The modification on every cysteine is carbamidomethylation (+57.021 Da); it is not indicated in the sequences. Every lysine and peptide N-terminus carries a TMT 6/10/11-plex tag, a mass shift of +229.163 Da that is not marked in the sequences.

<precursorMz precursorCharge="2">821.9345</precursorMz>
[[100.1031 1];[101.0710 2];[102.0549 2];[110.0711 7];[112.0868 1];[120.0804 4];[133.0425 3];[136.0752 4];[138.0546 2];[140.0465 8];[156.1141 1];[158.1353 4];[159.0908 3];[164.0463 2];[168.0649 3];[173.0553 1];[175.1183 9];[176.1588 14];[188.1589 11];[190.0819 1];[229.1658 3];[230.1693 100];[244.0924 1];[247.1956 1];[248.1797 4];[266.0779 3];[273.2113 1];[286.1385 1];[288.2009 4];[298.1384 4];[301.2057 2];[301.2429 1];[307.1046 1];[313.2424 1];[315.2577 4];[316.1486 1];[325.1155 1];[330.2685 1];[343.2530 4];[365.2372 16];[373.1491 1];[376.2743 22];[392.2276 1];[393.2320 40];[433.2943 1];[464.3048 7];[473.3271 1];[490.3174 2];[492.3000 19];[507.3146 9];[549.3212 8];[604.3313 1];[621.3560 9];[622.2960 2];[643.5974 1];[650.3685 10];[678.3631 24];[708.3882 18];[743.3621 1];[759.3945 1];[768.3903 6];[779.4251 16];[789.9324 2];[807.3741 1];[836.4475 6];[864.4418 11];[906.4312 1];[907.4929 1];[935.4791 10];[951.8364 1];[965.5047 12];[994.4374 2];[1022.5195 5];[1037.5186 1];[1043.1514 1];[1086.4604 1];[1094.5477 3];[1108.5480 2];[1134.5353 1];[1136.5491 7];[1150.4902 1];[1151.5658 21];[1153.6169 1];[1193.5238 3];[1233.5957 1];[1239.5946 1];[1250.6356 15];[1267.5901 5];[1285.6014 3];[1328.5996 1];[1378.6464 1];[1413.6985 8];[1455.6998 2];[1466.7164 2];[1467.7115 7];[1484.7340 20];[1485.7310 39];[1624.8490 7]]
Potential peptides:
1. YVGEWASNMK (prob. 0.99)
Monoisotopic mass: 1641.8591 Da | From protein: Radial spoke head 10 homolog B (NEMVEDRAFT_v1g175935, A7T074) | Residues: 287-296 | Taxon: Nematostella vectensis | Measured neutral mass: 1641.854 Da | Order taken from the database: none
Interpreted peaks:
whole tag 230.1693
b1 393.2320
b4 678.3631
y1 376.2743
y8 1151.5658
b2 492.3000
y4 708.3882
a1 365.2372
y5 779.4251
y9 1250.6356
y6 965.5047
b5 864.4418
a4 650.3685
b6 935.4791
y2 507.3146
y3 621.3560
b3 549.3212
b8 1136.5491
a2 464.3048
a5 836.4475
b9 1267.5901
b7 1022.5195
imm Y 136.0752
imm W 159.0908
y7 1094.5477
imm E 102.0549
y8-17 1134.5353
int(GEW) 373.1491
a9 1239.5946
y3-17 604.3313
int(VGE) 286.1385

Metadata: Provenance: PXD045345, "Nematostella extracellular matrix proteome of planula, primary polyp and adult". The sample comes from Nematostella vectensis. Recorded for this sample: material: decellularized mesoglea (extracellular matrix). enzyme=trypsin. Mass spectrometer used: Q Exactive.